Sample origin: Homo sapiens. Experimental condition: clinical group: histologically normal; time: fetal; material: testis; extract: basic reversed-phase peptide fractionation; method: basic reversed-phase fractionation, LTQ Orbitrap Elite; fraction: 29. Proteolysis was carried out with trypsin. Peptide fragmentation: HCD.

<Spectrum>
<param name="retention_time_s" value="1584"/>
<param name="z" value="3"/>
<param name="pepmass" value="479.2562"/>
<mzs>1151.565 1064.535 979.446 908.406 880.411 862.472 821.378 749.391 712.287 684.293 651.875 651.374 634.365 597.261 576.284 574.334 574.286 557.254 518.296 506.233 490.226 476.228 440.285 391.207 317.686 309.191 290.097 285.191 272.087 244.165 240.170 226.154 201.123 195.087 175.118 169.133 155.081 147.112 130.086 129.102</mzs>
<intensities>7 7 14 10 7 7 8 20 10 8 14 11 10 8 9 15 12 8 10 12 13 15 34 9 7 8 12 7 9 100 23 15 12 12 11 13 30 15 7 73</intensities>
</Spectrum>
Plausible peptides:
* [Carbamyl]-KISSDLDGHPVPK, 0.99
Error: +0.1 ppm
Protein: Transketolase (TKT, P29401)
Protein positions: 102-114
Order taken from the database: K1-I2, S4-D5, G8-H9, P10-V11
Peak identities: y1-H2O 129.102; y1-NH3 130.086; y1 147.112; int(GH) 195.087; int(IS) 201.123; y2-H2O 226.154; y2 244.165; int(SSD-H2O) 272.087; b2 285.191; int(SSD) 290.097; y6++ 317.686; int(GHPV) 391.207; y4 440.285; b9-NH3++ 490.226; b5-NH3 557.254; b5 574.286; y11++ 576.284; y6 634.365; y7 749.391; y8 862.472; b9-NH3 979.446; y10 1064.535; y11 1151.565